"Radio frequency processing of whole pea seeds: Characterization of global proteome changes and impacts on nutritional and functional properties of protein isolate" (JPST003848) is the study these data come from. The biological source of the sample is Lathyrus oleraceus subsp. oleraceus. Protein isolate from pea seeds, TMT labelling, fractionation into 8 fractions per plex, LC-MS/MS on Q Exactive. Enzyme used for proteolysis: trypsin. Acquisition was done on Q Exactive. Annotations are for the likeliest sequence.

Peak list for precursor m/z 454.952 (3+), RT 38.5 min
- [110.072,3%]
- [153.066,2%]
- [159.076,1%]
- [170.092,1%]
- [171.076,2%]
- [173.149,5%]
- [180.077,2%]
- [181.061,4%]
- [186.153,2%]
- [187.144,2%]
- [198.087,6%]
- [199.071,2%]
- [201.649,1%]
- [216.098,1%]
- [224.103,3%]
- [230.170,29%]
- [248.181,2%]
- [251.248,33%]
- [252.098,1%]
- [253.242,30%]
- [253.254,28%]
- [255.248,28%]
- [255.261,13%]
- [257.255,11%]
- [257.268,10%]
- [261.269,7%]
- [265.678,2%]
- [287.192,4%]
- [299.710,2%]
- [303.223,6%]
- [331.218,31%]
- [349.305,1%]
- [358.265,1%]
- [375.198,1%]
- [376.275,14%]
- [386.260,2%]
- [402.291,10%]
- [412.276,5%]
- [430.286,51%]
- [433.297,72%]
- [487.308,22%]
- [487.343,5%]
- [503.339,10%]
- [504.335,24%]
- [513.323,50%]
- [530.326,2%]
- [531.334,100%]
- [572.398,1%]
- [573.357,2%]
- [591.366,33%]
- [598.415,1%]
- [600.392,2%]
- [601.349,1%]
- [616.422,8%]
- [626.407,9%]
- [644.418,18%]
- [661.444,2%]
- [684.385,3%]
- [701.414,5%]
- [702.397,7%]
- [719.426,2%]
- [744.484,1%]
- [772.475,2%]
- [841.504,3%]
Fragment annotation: y1 +K[TMT6plex] (376.275), y2 +G (433.297), y3 +A (504.335), y4 +S (591.366), y5 +Q (719.426), b1 +[TMT6plex]-T (331.218), b2 +V (430.286), b3 +T (531.334), b4 +I (644.418), b5 +Q (772.475), y1-H2O (358.265), y3-NH3 (487.308), y4-H2O (573.357), y5-H2O (701.414), y5-NH3 (702.397), b2-H2O (412.276), b3-H2O (513.323), b4-H2O (626.407), b6-H2O (841.504), a1 (303.223), a2 (402.291), a3 (503.339), a4 (616.422), a5 (744.484), internal SA (159.076), internal QS-H2O (198.087), internal QS (216.098), whole tag (230.170)
Suggested sequence: [TMT6plex]-TVTIQSAGK[TMT6plex]
How sure: 0.99
Other contenders: none
Molecular formula: C54[13C]8H109N13[15N]2O18
Source protein: 60S ribosomal protein L28-2 (KIW84_058102, A0A9D5ANL3)
Protein positions: 88-96
Neutral mass: 1361.834 Da